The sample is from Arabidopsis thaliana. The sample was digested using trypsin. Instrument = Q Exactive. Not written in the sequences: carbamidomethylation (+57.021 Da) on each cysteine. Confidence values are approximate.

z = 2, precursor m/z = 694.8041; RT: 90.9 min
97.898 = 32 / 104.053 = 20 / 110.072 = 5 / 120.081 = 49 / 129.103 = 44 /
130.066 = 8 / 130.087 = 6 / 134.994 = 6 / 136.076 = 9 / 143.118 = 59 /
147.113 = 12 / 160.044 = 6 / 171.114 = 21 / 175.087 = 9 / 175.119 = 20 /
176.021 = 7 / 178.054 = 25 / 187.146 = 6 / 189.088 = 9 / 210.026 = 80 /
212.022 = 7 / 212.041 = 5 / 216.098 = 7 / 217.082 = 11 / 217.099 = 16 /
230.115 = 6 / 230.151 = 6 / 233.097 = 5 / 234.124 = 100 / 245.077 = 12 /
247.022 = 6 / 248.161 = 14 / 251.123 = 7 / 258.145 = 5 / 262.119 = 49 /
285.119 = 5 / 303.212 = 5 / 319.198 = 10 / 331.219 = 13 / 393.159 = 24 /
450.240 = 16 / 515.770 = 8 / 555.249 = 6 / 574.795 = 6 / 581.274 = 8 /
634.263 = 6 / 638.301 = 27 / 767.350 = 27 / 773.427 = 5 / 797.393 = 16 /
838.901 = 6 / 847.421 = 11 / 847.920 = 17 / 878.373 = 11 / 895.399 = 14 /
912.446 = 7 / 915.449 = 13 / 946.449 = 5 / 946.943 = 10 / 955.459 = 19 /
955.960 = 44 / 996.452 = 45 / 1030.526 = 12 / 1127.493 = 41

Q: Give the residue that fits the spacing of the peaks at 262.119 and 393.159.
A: Gap: 131.040 | Match: methionine (M) | Residue mass: 131.040

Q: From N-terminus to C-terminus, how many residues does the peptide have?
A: Residue count: 12.

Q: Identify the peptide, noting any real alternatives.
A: NFMTQEGMMATK
Assignment confidence: firm, 99%
Alternative assignments: n/a

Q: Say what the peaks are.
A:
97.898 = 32 [unassigned] / 104.053 = 20 [imm M] / 110.072 = 5 [unassigned] / 120.081 = 49 [imm F] / 129.103 = 44 [y1-H2O] /
130.066 = 8 [unassigned] / 130.087 = 6 [y1-NH3] / 134.994 = 6 [unassigned] / 136.076 = 9 [unassigned] / 143.118 = 59 [unassigned] /
147.113 = 12 [y1] / 160.044 = 6 [unassigned] / 171.114 = 21 [unassigned] / 175.087 = 9 [unassigned] / 175.119 = 20 [unassigned] /
176.021 = 7 [unassigned] / 178.054 = 25 [unassigned] / 187.146 = 6 [unassigned] / 189.088 = 9 [unassigned] / 210.026 = 80 [unassigned] /
212.022 = 7 [unassigned] / 212.041 = 5 [unassigned] / 216.098 = 7 [unassigned] / 217.082 = 11 [unassigned] / 217.099 = 16 [unassigned] /
230.115 = 6 [TQ internal] / 230.151 = 6 [y2-H2O] / 233.097 = 5 [MT internal] / 234.124 = 100 [a2] / 245.077 = 12 [unassigned] /
247.022 = 6 [unassigned] / 248.161 = 14 [y2] / 251.123 = 7 [unassigned] / 258.145 = 5 [unassigned] / 262.119 = 49 [b2] /
285.119 = 5 [unassigned] / 303.212 = 5 [unassigned] / 319.198 = 10 [y3] / 331.219 = 13 [unassigned] / 393.159 = 24 [b3] /
450.240 = 16 [y4] / 515.770 = 8 [unassigned] / 555.249 = 6 [y10-H2O^2] / 574.795 = 6 [unassigned] / 581.274 = 8 [y5] /
634.263 = 6 [unassigned] / 638.301 = 27 [y6] / 767.350 = 27 [y7] / 773.427 = 5 [unassigned] / 797.393 = 16 [unassigned] /
838.901 = 6 [unassigned] / 847.421 = 11 [unassigned] / 847.920 = 17 [unassigned] / 878.373 = 11 [y8-NH3] / 895.399 = 14 [y8] /
912.446 = 7 [unassigned] / 915.449 = 13 [unassigned] / 946.449 = 5 [unassigned] / 946.943 = 10 [unassigned] / 955.459 = 19 [unassigned] /
955.960 = 44 [unassigned] / 996.452 = 45 [y9] / 1030.526 = 12 [unassigned] / 1127.493 = 41 [y10]

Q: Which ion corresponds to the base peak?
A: m/z 234.124 represents a2, namely the first 2 residues (NF), charge 1+, minus CO.

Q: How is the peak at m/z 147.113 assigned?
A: m/z 147.113: y1, the last residue (K), charge 1+.

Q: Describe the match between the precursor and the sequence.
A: Theory gives m/z 694.8040; the error is then +0.2 ppm.

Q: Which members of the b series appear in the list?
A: b2 and b3.